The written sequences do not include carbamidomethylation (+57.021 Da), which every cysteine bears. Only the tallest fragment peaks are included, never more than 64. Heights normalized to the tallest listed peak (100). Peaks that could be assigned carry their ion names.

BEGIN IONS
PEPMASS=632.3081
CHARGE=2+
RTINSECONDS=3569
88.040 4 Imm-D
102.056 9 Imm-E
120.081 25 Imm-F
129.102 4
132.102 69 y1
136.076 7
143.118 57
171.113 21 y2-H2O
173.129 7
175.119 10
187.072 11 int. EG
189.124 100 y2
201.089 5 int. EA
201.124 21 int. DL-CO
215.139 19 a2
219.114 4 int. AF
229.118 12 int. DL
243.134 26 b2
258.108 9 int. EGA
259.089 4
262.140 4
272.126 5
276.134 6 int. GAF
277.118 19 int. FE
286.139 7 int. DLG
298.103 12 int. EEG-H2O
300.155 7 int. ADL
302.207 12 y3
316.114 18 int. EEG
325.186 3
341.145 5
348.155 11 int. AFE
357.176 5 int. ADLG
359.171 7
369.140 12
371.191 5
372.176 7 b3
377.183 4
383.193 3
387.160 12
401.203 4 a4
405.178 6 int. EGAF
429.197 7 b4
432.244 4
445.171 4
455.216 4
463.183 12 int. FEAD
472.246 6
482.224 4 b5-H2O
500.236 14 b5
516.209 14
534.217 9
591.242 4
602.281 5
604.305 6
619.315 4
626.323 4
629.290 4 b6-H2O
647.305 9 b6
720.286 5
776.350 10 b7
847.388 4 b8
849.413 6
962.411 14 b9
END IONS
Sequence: LEEGAFEADLGL (confident)
Modified residues: none
Molecular formula: C56H86N12O21
Monoisotopic mass: 1262.6030 Da
Precursor error: -1.1 ppm

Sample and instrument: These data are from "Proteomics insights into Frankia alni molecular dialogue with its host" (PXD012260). The specimen is from Frankia alni ACN14a. The sample: strain: ACN14a. The protease used was trypsin. Measurements were performed with Q Exactive as the instrument.